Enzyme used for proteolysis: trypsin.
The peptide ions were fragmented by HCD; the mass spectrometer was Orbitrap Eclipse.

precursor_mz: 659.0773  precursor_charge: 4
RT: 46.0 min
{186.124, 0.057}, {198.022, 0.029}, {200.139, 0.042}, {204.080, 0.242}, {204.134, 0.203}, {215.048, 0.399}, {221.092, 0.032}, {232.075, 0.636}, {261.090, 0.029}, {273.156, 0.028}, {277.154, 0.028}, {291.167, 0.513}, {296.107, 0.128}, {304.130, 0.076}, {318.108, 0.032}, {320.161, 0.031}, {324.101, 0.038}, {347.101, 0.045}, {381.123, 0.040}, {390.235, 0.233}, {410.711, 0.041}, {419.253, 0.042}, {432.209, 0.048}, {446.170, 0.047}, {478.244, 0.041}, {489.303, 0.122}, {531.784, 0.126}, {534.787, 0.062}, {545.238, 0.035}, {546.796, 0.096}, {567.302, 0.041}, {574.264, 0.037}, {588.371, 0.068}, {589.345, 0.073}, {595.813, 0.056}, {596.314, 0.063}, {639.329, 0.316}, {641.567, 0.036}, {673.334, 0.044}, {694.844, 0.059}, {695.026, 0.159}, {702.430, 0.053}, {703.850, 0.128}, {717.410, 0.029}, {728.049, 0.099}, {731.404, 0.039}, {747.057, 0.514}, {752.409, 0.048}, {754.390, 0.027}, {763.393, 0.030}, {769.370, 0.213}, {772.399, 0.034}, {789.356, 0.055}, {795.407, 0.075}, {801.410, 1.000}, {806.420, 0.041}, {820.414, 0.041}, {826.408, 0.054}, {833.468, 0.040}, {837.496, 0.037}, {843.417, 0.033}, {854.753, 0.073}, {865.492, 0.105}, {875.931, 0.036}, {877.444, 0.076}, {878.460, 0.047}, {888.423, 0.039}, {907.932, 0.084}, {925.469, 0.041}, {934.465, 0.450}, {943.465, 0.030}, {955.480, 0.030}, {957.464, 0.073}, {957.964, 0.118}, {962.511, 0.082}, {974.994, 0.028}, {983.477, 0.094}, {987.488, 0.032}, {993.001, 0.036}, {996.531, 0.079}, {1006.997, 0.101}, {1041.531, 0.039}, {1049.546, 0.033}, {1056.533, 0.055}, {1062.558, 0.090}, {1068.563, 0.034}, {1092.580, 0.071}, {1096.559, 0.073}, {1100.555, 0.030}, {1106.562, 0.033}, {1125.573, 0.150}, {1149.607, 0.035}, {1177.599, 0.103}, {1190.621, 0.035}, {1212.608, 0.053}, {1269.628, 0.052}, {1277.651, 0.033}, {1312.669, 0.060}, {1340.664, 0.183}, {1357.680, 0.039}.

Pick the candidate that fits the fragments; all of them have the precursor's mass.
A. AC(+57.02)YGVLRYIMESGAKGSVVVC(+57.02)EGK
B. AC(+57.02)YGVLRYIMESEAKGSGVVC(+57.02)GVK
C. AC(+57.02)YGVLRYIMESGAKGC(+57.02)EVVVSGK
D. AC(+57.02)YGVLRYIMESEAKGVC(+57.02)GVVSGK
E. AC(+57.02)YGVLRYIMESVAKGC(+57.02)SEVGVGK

(C)

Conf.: very strong
What each peak is: 186.124 [y2-H2O] | 200.139 [internal AK] | 204.080 [a2] | 204.134 [y2] | 221.092 [internal YG] | 232.075 [b2] | 261.090 [internal ME] | 273.156 [y3-H2O] | 277.154 [internal YI] | 291.167 [y3] | 296.107 [internal C(+57.02)Y-CO] | 320.161 [internal YGV] | 324.101 [internal C(+57.02)Y] | 347.101 [internal GC(+57.02)E] | 381.123 [internal C(+57.02)YG] | 390.235 [y4] | 410.711 [b7 2+] | 446.170 [internal GC(+57.02)EV] | 489.303 [y5] | 531.784 [y10 2+] | 567.302 [y11 2+] | 588.371 [y6] | 595.813 [y12 2+] | 596.314 [y12 2+ M+1] | 639.329 [y13 2+] | 694.844 [y14-H2O 2+] | 695.026 [y19 3+] | 703.850 [y14 2+] | 717.410 [y7] | 728.049 [y20 3+] | 747.057 [y21 3+] | 769.370 [y15 2+] | 801.410 [y22 3+] | 820.414 [b7] | 854.753 [y23 3+] | 877.444 [y8] | 934.465 [y9] | 955.480 [a8] | 983.477 [b8] | 1062.558 [y10] | 1068.563 [a9] | 1096.559 [b9] | 1190.621 [y12] | 1277.651 [y13]